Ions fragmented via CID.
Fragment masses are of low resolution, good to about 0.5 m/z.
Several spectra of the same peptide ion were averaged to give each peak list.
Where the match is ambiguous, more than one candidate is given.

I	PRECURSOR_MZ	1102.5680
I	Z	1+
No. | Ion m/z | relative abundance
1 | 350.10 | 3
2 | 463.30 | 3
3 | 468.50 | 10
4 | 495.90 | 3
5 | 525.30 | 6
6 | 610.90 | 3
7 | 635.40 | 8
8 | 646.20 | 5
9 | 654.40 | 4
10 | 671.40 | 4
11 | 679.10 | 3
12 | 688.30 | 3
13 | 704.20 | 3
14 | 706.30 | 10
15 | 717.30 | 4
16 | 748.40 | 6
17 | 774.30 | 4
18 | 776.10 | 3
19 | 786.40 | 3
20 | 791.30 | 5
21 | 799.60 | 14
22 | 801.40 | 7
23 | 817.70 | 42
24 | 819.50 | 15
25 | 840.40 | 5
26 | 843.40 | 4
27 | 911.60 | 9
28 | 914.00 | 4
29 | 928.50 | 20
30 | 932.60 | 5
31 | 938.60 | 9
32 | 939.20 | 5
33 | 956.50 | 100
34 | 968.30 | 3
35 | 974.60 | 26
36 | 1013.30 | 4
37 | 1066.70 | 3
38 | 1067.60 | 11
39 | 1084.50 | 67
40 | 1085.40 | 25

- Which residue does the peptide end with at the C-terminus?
  K = lysine.

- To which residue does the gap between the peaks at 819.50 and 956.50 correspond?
  The separation is 137.00, consistent with histidine (H) at residue mass 137.06.

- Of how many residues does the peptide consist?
  9 residues long.

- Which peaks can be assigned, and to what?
  - b8, 956.50
- prec-H2O, 1084.50
- y6, 817.70
- a8, 928.50
- b7, 819.50
- y4, 468.50
- b8-H2O, 938.60

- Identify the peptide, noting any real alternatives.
  GIDYWLAHK
P(correct): 99%
Not ruled out: none

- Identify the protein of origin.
  Alpha-lactalbumin (LALBA, P00709), residues 119 to 127.

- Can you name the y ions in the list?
  y4 and y6.